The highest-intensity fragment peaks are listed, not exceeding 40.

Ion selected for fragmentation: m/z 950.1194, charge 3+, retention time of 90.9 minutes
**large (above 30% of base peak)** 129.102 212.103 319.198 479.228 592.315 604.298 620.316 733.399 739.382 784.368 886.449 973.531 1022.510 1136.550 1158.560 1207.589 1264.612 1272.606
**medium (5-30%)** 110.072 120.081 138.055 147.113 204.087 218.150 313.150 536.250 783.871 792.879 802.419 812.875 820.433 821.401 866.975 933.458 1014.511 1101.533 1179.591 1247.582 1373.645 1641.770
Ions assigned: {"y1": 147.113, "y2": 218.150, "y3": 319.198, "y4": 479.228, "y5": 592.315, "y6": 739.382, "y7": 886.449, "y8": 1014.511, "y9": 1101.533, "y10": 1158.560, "y11": 1272.606, "y12": 1373.645, "y14²⁺": 792.879, "y15": 1641.770, "b6": 620.316, "b7": 733.399, "b8": 820.433, "b10": 1022.510, "b11": 1136.550, "b12": 1207.589, "b12²⁺": 604.298, "b13": 1264.612, "y1-H2O": 129.102, "y14-H2O²⁺": 783.871, "y14-NH3²⁺": 784.368, "y15-NH3²⁺": 812.875, "b8-H2O": 802.419, "b9-H2O": 933.458, "b13-NH3": 1247.582, "a12": 1179.591, "internal PN": 212.103, "internal PNT": 313.150, "immonium H": 110.072, "immonium F": 120.081}
Assignment: H[+57.0215]TGPGILSMANAGPNTNGSQFFIC[+57.0215]TAK
Match probability: 60%
Alternatives: none of these (confidence 40%)
Observed mass: 2847.336 Da

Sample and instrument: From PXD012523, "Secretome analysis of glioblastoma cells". Sample species: Homo sapiens. Conditions of this sample: strain: LN308 glioblastoma cell line; material: conditioned medium (secretome); medium: serum-free DMEM; extract: ethanol-precipitated proteins, tryptic digest. Proteolysis was carried out with trypsin. Spectra from Q Exactive, fragmentation method HCD.